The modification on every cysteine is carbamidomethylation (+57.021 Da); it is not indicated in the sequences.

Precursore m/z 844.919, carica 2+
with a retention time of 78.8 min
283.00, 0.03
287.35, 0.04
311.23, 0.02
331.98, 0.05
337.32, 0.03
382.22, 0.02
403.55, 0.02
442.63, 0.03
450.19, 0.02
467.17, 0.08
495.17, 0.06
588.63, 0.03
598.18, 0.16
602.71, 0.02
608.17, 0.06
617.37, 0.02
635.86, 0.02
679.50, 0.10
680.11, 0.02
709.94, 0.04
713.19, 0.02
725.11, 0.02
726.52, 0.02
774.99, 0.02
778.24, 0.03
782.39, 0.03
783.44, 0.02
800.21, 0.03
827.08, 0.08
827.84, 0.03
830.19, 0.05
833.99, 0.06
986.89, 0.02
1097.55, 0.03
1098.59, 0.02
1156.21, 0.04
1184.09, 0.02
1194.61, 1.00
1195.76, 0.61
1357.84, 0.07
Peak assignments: 782.39 is y6, 1097.55 is y9 +GEE, 1194.61 is y10 +P, 598.18 is y10++, 679.50 is y11++ +Y, 331.98 is b3 +FAL, 495.17 is b4 +Y, 778.24 is b7 +PGE, 617.37 is y5-H2O, 467.17 is a4, 1098.59 is y9 isotope, 1195.76 is y10 isotope
Sequences that fit: {"FALYPGEEFEFALR": 0.90}
PTMs: none
Monoisotopic mass: 1687.8246 Da
Intensity explained: 71%
Backbone bonds with an ion: 5 of 13
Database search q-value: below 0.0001
Observed mass: 1687.823 Da
Order not shown by the fragments: F1-L3, G6-E7, F9-R14

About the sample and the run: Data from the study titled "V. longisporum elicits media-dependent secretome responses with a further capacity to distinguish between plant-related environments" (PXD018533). Species: Verticillium longisporum. The study compares the secreted proteins (exoproteome) of the vascular plant pathogen Verticillium longisporum grown in different media, including non-plant media, pectin-rich simulated xylem medium and xylem sap extracted from Brassica napus. Pre-grown mycelium was shifted into each medium for four days, and supernatant proteins were analysed by gel-based label-free LC-MS/MS. Sample details: strain: Vl43; material: culture supernatant (exoproteome); medium: simulated xylem medium; time: 4 days in test medium after 4 days pre-culture. The protease used was trypsin. These are CID spectra acquired on LTQ Orbitrap Velos. Expect fragment mass errors of up to 0.5 m/z.